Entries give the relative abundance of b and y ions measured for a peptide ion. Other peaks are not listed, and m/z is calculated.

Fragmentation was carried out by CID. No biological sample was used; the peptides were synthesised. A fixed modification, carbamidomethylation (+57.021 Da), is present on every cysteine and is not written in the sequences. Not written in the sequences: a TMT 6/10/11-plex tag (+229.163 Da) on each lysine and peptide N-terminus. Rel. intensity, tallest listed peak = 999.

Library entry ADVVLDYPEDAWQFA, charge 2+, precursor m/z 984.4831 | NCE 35
365.182 21 y3
416.234 64 b2
515.303 64 b3
551.261 64 y4
614.371 149 b4
727.455 404 b5
737.325 64 y6
842.482 531 b6
866.368 106 y7
963.421 638 y8
1005.545 999 b7
1126.484 213 y9
1231.641 106 b9
1241.511 106 y10
1346.668 43 b10
1354.595 106 y11
1417.705 255 b11
1453.663 21 y12
1603.784 128 b12

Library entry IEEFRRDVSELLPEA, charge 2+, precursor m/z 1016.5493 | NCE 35
316.150 80 y3
343.254 60 b1
429.234 30 y4
472.297 170 b2
542.318 30 y5
588.322 70 b7^2
601.339 200 b3
637.856 30 b8^2
642.849 10 y11^2
681.372 80 b9^2
716.383 160 y12^2
745.894 380 b10^2
748.408 60 b4
758.393 80 y7
780.904 240 y13^2
802.436 290 b11^2
845.426 370 y14^2
857.461 30 y8
858.978 410 b12^2
904.509 180 b5
907.504 100 b13^2
972.488 999 y9
1060.610 80 b6
1128.589 90 y10
1175.637 140 b7
1274.705 20 b8
1284.691 20 y11
1431.759 90 y12
1490.780 10 b10
1560.802 40 y13
1716.948 10 b12

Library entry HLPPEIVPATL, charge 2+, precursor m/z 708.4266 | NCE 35
233.150 30 y2
367.229 20 b1
401.239 380 y4
402.234 90 b5^2
458.776 150 b6^2
480.313 100 b2
500.308 60 y5
508.311 160 b7^2
556.837 30 b8^2
577.366 30 b3
592.355 130 b9^2
613.392 20 y6
642.879 160 b10^2
674.419 10 b4
803.461 30 b5
916.545 100 b6
936.540 60 y9
1015.614 999 b7

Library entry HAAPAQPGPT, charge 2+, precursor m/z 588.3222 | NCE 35
217.118 130 y2
274.140 40 y3
367.229 10 b1
371.193 579 y4
403.230 40 b6^2
438.266 20 b2
451.756 30 b7^2
480.267 80 b8^2
499.251 40 y5
509.303 190 b3
528.793 180 b9^2
570.288 310 y6
606.356 20 b4
667.341 90 y7
677.393 130 b5
738.378 40 y8
805.452 999 b6
809.415 10 y9
902.505 10 b7
959.526 90 b8

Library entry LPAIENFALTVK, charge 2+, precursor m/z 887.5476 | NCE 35
343.254 480 b1
376.276 300 y1
440.307 20 b2
475.344 170 y2
511.344 130 b3
575.837 20 y8^2
576.392 370 y3
624.428 150 b4
689.476 260 y4
716.424 210 y11^2
753.471 150 b5
760.513 270 y5
867.514 100 b6
907.581 120 y6
1014.582 110 b7
1021.624 230 y7
1085.619 130 b8
1150.667 240 y8
1198.703 130 b9
1263.751 70 y9
1299.751 70 b10
1334.788 30 y10
1398.819 20 b11
1431.841 999 y11

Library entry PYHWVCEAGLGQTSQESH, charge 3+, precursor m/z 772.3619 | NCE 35
407.216 143 b4^2
456.750 143 b5^2
490.286 29 b2
536.765 143 b6^2
587.242 143 y5
601.287 200 b7^2
622.281 57 y12^2
627.345 200 b3
636.805 485 b8^2
665.316 999 b9^2
688.290 143 y6
702.296 57 y13^2
721.858 285 b10^2
750.369 314 b11^2
751.831 171 y14^2
813.424 86 b4
814.398 200 b12^2
816.348 114 y7
844.870 29 y15^2
864.922 143 b13^2
873.370 542 y8
908.438 29 b14^2
912.493 200 b5
913.400 86 y16^2
972.467 86 b15^2
986.454 228 y9
1036.989 143 b16^2
1043.475 285 y10
1072.524 57 b6
1080.505 114 b17^2
1114.512 114 y11
1243.555 29 y12
1403.586 86 y13